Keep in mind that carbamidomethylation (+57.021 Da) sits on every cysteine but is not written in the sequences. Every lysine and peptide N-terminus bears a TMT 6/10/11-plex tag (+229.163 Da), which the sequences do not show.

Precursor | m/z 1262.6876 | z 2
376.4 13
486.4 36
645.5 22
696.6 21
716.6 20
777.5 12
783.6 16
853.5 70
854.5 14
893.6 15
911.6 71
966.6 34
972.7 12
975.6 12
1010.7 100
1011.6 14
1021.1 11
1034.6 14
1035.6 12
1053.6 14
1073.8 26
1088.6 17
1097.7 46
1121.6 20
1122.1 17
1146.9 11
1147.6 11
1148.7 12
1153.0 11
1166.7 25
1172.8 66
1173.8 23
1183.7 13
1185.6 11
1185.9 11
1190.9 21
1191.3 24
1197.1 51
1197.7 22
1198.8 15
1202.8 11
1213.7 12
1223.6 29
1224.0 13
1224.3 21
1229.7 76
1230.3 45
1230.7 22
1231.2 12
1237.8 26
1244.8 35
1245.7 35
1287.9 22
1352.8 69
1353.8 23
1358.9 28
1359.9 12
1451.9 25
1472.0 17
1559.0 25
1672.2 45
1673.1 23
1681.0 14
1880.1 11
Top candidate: HNEQN(+0.98)LSLADVTQQAGLVK 80% or HN(+0.98)EQNLSLADVTQQAGLVK 15%
The peaks do not settle the modification site.
Identified fragments under the best match: 853.5 [b5], 1352.8 [b10], 1172.8 [y9], 1672.2 [y14], 966.6 [b6], 1358.9 [y11], 1073.8 [y8], 1237.8 [b9], 1166.7 [b8], 1451.9 [b11], 1559.0 [y13], 1353.8 [b10+i], 1673.1 [y14+i], 1173.8 [y9+i], 645.5 [y4], 1287.9 [y10], 716.6 [y5], 1472.0 [y12], 1053.6 [b7], 1681.0 [b13], 854.5 [b5+i], 376.4 [y1], 1148.7 [b8-18], 1359.9 [y11+i], 972.7 [y7], 1880.1 [b15]

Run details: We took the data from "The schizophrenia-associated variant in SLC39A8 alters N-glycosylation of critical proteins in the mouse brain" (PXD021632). Sample conditions: organism: Mus musculus; material: cerebral cortex; time: adult; extract: N-glycopeptides (HILIC and multi-lectin enrichment, PNGase F deglycosylated); fraction: 8. Proteins were subjected to digestion with trypsin. Instrument used: Orbitrap Fusion Lumos. Fragmentation used: CID. Expect fragment mass errors of up to 0.5 m/z.